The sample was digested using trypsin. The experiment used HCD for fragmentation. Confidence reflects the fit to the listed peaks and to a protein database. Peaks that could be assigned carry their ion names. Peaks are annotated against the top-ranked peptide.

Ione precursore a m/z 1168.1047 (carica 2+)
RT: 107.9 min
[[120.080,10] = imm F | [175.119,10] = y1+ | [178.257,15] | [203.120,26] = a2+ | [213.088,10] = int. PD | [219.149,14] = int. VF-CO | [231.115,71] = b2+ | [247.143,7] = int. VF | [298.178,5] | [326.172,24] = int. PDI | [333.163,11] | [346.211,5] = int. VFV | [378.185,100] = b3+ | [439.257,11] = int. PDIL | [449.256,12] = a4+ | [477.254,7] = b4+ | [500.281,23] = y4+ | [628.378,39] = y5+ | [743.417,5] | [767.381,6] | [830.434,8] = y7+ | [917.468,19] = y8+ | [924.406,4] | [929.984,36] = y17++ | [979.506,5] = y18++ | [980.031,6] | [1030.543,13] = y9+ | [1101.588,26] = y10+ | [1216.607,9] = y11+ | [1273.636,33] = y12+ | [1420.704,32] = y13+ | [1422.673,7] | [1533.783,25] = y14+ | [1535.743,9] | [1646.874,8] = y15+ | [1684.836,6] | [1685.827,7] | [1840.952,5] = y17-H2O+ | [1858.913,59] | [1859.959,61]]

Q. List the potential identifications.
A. MVFVPDILFGDAISSDKPIDR (99%)

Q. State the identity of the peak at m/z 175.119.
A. Peak at m/z 175.119, assigned y1+: the last residue (R), charge 1+.

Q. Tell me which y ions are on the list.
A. y1, y4, y5, y7, y8, y9, y10, y11, y12, y13, y14, y15, y17 and y18.